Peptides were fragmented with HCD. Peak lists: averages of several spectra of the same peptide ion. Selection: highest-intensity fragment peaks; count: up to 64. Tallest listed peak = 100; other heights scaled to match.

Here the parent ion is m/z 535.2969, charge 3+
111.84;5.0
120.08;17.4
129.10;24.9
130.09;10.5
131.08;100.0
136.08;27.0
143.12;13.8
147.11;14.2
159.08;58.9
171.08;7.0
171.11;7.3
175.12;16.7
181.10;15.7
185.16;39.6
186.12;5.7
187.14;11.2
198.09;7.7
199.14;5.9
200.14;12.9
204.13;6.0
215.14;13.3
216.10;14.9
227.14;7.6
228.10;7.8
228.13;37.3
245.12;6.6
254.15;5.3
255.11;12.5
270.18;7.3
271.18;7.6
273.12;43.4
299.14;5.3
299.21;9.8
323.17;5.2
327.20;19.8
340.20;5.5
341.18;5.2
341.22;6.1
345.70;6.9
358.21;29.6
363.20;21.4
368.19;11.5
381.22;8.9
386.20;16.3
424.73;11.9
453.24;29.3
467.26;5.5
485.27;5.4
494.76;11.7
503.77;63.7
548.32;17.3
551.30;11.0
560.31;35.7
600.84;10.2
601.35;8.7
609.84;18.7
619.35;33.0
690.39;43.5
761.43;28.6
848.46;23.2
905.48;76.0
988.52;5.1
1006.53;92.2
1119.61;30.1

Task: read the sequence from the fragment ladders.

The neutral mass of the precursor (m/z 535.2969, 3+) is 1602.869 Da.

We read the y series from the C-terminus, starting from water plus a proton (19.018):
y? 548.32: +529.30 = a gap that this step does not resolve
y? 619.35: +71.03 = A
y? 690.39: +71.04 = A
y? 761.43: +71.04 = A
y? 848.46: +87.03 = S
y? 905.48: +57.02 = G
y? 1006.53: +101.05 = T
y? 1119.61: +113.08 = L/I
End of the y ladder to MH+: 484.27 = a gap that this step does not resolve

b ions, from the N-terminus, starting at a proton (1.007):
b2 159.08: +158.07 = tentatively A + S, or G + T, order unknown
b3 216.10: +57.02 = G
b4 273.12: +57.02 = G
b5 386.20: +113.08 = L/I
b6 485.27: +99.07 = V

These singly charged ions give only part of the sequence: [158.07 Da]GGLVLTGSAAA[529.30 Da]. Each L may be isoleucine.

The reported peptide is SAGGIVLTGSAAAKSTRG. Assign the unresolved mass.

158.07 = SA (calculated 158.069)
529.30 = KSTRG (calculated 529.297)
Whole peptide: calculated 1602.869 Da, measured 1602.869.

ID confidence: high, 99%
Peak labels: {"131.08": "a2", "143.12": "int(GI-CO)", "159.08": "b2", "171.11": "int(GI)", "187.14": "int(LT-CO)", "198.09": "b3-H2O", "200.14": "int(AK)", "215.14": "int(LT)", "216.10": "b3", "228.13": "int(GGI)", "245.12": "a4", "255.11": "b4-H2O", "270.18": "int(GIV)", "271.18": "int(AAK)", "273.12": "b4", "327.20": "int(GGIV)", "345.70": "y7^2", "358.21": "a5", "368.19": "b5-H2O", "381.22": "y8^2", "386.20": "b5", "424.73": "y9^2", "453.24": "y10^2", "467.26": "b6-H2O", "485.27": "b6", "494.76": "y11-H2O^2", "503.77": "y11^2", "548.32": "y5", "551.30": "y12-H2O^2", "560.31": "y12^2", "600.84": "y13-H2O^2", "601.35": "y13-H2O^2 iso1", "609.84": "y13^2", "619.35": "y6", "690.39": "y7", "761.43": "y8", "848.46": "y9", "905.48": "y10", "988.52": "y11-H2O", "1006.53": "y11", "1119.61": "y12"}